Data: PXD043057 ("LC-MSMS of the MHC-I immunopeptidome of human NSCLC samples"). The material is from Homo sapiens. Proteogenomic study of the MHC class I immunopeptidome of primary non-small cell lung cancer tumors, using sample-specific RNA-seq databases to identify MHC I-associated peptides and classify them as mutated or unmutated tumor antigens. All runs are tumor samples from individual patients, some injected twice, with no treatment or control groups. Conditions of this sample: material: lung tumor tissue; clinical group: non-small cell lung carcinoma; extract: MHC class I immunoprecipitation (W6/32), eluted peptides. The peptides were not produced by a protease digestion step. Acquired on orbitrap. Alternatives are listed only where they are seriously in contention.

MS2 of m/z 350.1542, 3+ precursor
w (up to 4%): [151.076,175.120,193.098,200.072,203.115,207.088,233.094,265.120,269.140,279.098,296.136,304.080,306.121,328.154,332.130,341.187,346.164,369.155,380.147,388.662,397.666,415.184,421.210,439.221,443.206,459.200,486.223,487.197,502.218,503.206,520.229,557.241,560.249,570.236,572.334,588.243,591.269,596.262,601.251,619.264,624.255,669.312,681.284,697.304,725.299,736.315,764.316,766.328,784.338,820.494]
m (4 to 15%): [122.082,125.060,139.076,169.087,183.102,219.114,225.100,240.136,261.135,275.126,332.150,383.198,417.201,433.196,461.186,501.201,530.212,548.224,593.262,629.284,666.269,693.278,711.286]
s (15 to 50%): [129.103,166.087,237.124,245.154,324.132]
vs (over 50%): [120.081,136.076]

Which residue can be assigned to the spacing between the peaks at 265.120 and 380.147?
Observed 115.027, residue mass 115.027, matched to aspartate (D).

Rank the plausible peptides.
TYDAHHSAF
Chance of being right: 0.99

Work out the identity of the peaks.
imm F = 120.081 | imm Y = 136.076 | y(1) = 166.087 | int. HS-H2O = 207.088 | y(2)-H2O = 219.114 | int. HS = 225.100 | y(2) = 237.124 | b(2) = 265.120 | int. HH = 275.126 | int. YD = 279.098 | int. HSA = 296.136 | int. DAH = 324.132 | int. AHH = 346.164 | b(3) = 380.147 | b(7)-H2O++ = 397.666 | int. AHHS = 433.196 | y(4)-H2O = 443.206 | int. YDAH = 487.197 | a(5) = 560.249 | b(5)-H2O = 570.236 | b(5) = 588.243 | y(6) = 669.312 | a(6) = 697.304 | b(6) = 725.299 | y(7)-H2O = 766.328 | y(7) = 784.338